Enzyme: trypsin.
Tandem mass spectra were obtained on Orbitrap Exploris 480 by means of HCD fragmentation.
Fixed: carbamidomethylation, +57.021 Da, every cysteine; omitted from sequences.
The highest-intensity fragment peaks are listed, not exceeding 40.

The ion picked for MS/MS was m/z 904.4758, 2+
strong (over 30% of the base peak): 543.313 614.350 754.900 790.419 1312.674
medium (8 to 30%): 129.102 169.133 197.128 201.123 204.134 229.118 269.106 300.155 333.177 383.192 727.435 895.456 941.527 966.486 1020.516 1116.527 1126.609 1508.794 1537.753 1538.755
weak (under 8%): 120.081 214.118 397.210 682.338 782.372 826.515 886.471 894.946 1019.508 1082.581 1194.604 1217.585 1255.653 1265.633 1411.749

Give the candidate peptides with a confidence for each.
VEAPVGEGQDVIAPLEGK
How sure: 99%
Could also be: none found

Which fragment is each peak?
y2 204.134; y3 333.177; y5 543.313; y6 614.350; y7 727.435; y9 941.527; y11 1126.609; y12 1255.653; y13 1312.674; y14 1411.749; y15 1508.794; y15^2+ 754.900; y16^2+ 790.419; b2 229.118; b3 300.155; b4 397.210; b7 682.338; b12 1194.604; b13 1265.633; y1-H2O 129.102; a2 201.123; int(PV-CO) 169.133; int(PV) 197.128; int(PVGE) 383.192

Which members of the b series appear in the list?
b2, b3, b4, b7, b12 and b13.

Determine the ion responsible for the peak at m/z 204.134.
The ion observed at m/z 204.134 is y2. It represents the last 2 residues (GK), charge 1+.